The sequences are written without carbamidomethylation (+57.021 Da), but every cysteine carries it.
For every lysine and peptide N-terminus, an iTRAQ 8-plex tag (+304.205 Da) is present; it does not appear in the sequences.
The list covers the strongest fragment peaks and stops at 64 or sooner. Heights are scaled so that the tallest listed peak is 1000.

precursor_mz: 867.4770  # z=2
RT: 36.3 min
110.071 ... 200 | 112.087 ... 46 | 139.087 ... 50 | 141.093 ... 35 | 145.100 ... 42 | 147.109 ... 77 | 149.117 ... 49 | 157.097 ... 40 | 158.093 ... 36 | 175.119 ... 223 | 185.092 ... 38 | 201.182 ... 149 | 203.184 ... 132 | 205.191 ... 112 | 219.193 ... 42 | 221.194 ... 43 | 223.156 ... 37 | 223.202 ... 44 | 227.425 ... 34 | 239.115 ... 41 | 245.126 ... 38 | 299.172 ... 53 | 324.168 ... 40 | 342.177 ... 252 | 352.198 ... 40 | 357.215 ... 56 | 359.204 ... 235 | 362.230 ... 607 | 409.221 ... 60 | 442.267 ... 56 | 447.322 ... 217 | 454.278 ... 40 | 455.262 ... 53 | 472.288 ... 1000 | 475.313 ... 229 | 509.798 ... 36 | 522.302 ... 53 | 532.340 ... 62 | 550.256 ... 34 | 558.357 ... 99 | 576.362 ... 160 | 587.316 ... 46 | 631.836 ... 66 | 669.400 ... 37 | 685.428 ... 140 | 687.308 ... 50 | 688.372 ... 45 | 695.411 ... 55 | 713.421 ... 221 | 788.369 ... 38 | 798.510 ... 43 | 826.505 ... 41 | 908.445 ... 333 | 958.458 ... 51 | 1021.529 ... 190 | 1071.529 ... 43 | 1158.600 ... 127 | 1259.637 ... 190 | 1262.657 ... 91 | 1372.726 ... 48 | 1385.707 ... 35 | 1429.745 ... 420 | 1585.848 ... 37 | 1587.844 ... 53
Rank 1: GITHIGYTDLPSR - 0.99
Error: -1.2 ppm
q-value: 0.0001
Observed mass: 1732.939 Da
Marked peaks:
m/z 110.071: imm(H)
m/z 112.087: imm(R-NH3)
m/z 157.097: int(PS-CO)
m/z 158.093: y1-NH3
m/z 175.119: y1
m/z 185.092: int(PS)
m/z 239.115: int(TH)
m/z 245.126: y2-NH3
m/z 342.177: y3-NH3
m/z 352.198: int(ITH)
m/z 359.204: y3
m/z 362.230: b1
m/z 409.221: int(THIG)
m/z 442.267: b6^2
m/z 447.322: a2
m/z 454.278: y4-H2O
m/z 455.262: y4-NH3
m/z 472.288: y4
m/z 475.313: b2
m/z 558.357: b3-H2O
m/z 576.362: b3
m/z 587.316: y5
m/z 631.836: b9^2
m/z 685.428: a4
m/z 688.372: y6
m/z 695.411: b4-H2O
m/z 713.421: b4
m/z 798.510: a5
m/z 826.505: b5
m/z 908.445: y8
m/z 1021.529: y9
m/z 1158.600: y10
m/z 1259.637: y11
m/z 1262.657: b9
m/z 1372.726: y12

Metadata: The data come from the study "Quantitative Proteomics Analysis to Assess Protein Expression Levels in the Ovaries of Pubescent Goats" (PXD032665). The specimen is from Capra hircus. Sample conditions: strain: Anhui white goat; material: ovary; itraq mix: prepubertal and pubertal ovaries. Peptides were produced with trypsin as the protease. Note that the instrument was Q Exactive HF.